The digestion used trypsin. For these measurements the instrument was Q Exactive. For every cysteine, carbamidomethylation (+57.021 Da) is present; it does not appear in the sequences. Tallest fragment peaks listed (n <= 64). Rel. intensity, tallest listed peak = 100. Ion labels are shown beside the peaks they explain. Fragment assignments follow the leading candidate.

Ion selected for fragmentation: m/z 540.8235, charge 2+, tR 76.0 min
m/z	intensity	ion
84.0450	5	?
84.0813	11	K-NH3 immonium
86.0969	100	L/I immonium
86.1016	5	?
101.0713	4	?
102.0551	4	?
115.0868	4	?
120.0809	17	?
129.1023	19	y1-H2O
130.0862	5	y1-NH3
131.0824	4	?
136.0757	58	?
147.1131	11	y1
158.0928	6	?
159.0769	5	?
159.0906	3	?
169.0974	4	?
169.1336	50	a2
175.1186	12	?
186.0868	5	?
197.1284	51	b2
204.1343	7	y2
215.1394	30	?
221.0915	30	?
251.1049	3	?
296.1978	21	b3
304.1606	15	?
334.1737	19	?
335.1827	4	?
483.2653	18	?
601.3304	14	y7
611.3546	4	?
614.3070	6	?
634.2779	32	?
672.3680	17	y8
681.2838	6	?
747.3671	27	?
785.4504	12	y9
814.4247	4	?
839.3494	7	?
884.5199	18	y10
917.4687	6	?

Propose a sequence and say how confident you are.
PVVIAGPSGVGK
Certainty: 99%